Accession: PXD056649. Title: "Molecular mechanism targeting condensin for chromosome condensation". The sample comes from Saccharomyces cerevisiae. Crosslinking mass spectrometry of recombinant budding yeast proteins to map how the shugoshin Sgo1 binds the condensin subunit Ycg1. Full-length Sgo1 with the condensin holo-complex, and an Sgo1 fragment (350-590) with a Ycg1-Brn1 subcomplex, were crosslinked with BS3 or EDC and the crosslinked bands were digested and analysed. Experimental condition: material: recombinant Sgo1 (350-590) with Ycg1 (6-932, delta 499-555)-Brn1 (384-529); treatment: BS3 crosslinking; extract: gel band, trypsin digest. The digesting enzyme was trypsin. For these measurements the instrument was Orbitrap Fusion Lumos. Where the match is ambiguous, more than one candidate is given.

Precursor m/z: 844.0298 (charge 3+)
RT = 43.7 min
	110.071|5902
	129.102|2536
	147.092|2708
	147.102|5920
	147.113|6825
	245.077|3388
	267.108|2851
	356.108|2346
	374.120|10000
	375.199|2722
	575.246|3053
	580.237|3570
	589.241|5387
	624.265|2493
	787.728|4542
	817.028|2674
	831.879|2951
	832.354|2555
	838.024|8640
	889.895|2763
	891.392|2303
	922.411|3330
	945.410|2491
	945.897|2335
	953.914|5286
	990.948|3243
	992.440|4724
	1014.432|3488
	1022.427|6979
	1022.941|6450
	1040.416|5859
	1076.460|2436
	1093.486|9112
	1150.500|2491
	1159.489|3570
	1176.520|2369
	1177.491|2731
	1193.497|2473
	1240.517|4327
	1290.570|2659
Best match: EDEIHEDTAHLM[Oxidation]TTSNNNSNNK
Match confidence: near certain, 99%
Calculated monoisotopic mass: 2529.0674 Da
Precursor error: +0.1 ppm
Explained intensity: 61%
Bonds covered: 12 of 21
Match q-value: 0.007
Source protein: Shugoshin (SGO1, Q08490)
Protein positions: 451-472
Order not fixed by the main ion series: E1-D2, I4-H5, E6-D7, T8-A9, S15-S19
Explained peaks:
	110.071|5902 immonium H
	129.102|2536 y1-18
	147.092|2708 ?
	147.102|5920 ?
	147.113|6825 y1
	245.077|3388 b2
	267.108|2851 internal HE
	356.108|2346 b3-18
	374.120|10000 b3
	375.199|2722 y3
	575.246|3053 ?
	580.237|3570 b10-18^2+
	589.241|5387 b10^2+
	624.265|2493 b5
	787.728|4542 ?
	817.028|2674 ?
	831.879|2951 y15^2+
	832.354|2555 ?
	838.024|8640 prec-18^3+
	889.895|2763 ?
	891.392|2303 y8
	922.411|3330 ?
	945.410|2491 ?
	945.897|2335 ?
	953.914|5286 y17^2+
	990.948|3243 ?
	992.440|4724 y9
	1014.432|3488 ?
	1022.427|6979 ?
	1022.941|6450 ?
	1040.416|5859 b9
	1076.460|2436 y10-17
	1093.486|9112 y10
	1150.500|2491 ?
	1159.489|3570 ?
	1176.520|2369 y11-64
	1177.491|2731 ?
	1193.497|2473 ?
	1240.517|4327 y11
	1290.570|2659 b11